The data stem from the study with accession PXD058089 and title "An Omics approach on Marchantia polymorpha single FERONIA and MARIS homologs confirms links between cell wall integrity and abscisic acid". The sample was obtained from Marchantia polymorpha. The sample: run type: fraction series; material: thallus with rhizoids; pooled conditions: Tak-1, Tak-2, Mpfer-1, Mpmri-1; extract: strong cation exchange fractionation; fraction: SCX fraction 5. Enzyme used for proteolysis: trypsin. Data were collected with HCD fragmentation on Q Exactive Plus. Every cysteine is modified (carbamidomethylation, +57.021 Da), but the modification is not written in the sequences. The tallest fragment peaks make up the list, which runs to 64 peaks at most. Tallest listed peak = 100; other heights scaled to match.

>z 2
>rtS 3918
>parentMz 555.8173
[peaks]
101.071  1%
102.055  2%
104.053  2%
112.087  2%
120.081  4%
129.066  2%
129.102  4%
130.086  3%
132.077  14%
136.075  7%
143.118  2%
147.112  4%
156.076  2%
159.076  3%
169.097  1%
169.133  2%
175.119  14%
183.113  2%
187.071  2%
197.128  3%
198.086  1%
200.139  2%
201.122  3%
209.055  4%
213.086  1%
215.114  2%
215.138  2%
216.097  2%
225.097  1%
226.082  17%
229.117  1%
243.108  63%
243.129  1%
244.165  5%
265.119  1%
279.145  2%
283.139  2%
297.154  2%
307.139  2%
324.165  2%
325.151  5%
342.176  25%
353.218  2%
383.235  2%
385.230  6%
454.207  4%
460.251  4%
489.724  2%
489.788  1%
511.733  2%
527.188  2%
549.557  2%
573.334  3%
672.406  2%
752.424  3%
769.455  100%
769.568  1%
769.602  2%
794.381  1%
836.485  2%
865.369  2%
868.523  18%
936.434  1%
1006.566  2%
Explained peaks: 101.07 Q immonium; 112.09 R-NH3 immonium; 169.13 int(VP-CO); 175.12 y1; 197.13 int(VP); 201.12 int(LD-CO); 215.11 a2; 225.10 b2-H2O; 226.08 b2-NH3; 229.12 int(LD); 243.11 b2; 324.17 b3-H2O; 325.15 b3-NH3; 342.18 b3; 385.23 y7²⁺; 460.25 y4; 489.79 y9-H2O²⁺; 573.33 y5; 672.41 y6; 752.42 y7-NH3; 769.46 y7; 868.52 y8
Ranked matches:
1) NQVPVLGLDR - 99%
Modifications: none
Chemical formula: C48H83N15O15
Calculated monoisotopic mass: 1109.6193 Da
Cleavages seen: 6 of 9
Protein: monodehydroascorbate reductase (NADH) (AXG93_773s1090, A0A176W9S5)
Location: 413-422
Neutral mass: 1109.620 Da